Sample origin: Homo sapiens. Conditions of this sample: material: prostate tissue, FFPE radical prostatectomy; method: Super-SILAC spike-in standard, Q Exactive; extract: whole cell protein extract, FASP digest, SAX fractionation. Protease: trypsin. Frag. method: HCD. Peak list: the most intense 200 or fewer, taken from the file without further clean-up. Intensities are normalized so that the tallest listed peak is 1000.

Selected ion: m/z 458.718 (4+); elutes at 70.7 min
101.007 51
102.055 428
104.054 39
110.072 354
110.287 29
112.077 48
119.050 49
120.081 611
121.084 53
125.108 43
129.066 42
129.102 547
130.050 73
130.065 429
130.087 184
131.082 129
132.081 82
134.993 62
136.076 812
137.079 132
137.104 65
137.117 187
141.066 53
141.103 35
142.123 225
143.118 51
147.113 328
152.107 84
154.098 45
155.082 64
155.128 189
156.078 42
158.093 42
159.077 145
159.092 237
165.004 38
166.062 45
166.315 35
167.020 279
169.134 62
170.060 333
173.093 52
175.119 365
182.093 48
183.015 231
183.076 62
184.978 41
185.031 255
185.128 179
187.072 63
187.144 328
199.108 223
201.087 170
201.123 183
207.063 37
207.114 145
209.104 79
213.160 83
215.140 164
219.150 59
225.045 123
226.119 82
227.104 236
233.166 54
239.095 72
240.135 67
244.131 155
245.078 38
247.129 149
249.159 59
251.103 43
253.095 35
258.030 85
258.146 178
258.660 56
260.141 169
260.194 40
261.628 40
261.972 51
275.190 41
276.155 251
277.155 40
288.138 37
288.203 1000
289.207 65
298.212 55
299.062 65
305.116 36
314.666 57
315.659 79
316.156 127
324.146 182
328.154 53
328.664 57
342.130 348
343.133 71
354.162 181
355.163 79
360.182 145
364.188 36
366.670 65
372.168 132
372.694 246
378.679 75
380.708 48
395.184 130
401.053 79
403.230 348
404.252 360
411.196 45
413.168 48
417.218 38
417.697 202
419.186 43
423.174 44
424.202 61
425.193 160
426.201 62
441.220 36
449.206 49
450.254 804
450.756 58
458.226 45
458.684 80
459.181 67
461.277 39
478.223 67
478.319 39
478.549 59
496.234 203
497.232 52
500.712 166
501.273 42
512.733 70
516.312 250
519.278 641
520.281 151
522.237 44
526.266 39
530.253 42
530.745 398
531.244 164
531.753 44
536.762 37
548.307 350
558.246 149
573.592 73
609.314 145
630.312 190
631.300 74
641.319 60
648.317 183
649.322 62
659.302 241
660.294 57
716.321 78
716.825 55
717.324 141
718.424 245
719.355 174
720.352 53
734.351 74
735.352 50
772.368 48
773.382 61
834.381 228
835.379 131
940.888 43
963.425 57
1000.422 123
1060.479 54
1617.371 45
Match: LTWHAYPEDAEN(+0.98)KEK
ID confidence: almost certain, 99%
Chemical formula: C82H118N20O28
Species: Homo sapiens
Order taken from the database: H4-A5
Identified fragments:
136.076 → imm. Y
519.278 → y4
129.102 → y1-18
130.065 → y2-17^2
102.055 → imm. E
530.745 → y9^2
404.252 → y3
110.072 → imm. H
342.130 → int. PED
147.113 → y1
187.144 → a2
276.155 → y2
159.092 → imm. W
834.381 → y7
496.234 → int. TWHA
417.697 → y7^2
630.312 → y5-18
130.087 → y1-17
648.317 → y5
354.162 → y9^3
258.146 → y2-18
719.355 → y6
260.141 → y4^2
531.244 → y9^2+i
215.140 → b2
425.193 → int. TWH
520.281 → y4+i
558.246 → int. WHAY
360.182 → y6^2
609.314 → b5
137.079 → imm. Y+i
372.168 → int. HAY
835.379 → y7+i
395.184 → int. WHA
315.659 → y5-18^2
716.321 → y12^2
631.300 → y5-17
573.592 → y14^3
343.133 → int. PED+i
649.322 → y5+i
963.425 → y8
716.825 → y12^2+i
1060.479 → y9
720.352 → y6+i
772.368 → b6
413.168 → int. PEDA
522.237 → y9-17^2
501.273 → y4-18